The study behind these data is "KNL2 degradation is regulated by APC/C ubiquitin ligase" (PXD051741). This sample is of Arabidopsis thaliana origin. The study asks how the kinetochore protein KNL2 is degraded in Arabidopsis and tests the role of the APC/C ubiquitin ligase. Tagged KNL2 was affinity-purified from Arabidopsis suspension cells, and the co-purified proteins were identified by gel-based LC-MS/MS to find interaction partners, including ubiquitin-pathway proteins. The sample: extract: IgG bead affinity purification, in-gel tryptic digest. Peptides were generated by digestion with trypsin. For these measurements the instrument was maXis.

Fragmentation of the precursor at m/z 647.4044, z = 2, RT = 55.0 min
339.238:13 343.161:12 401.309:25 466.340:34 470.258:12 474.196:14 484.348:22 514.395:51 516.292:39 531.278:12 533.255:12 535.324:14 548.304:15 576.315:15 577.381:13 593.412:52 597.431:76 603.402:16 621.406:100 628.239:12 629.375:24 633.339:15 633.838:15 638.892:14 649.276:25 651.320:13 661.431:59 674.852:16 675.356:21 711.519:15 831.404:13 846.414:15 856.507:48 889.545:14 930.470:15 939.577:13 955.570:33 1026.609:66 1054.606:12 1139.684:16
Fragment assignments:
y4	516.292
y5 +I	629.375
y7 +NL	856.507
y8 +V	955.570
y9 +A	1026.609
y10 +L	1139.684
b3 +[Delta:H(2)C(2)]-KLA	339.238
b5-NH3	535.324
parent-NH3²⁺	638.892
Hits:
- [Delta:H(2)C(2)]-KLAVNLIPFPR | uncertain
Observed mass: 1292.794 Da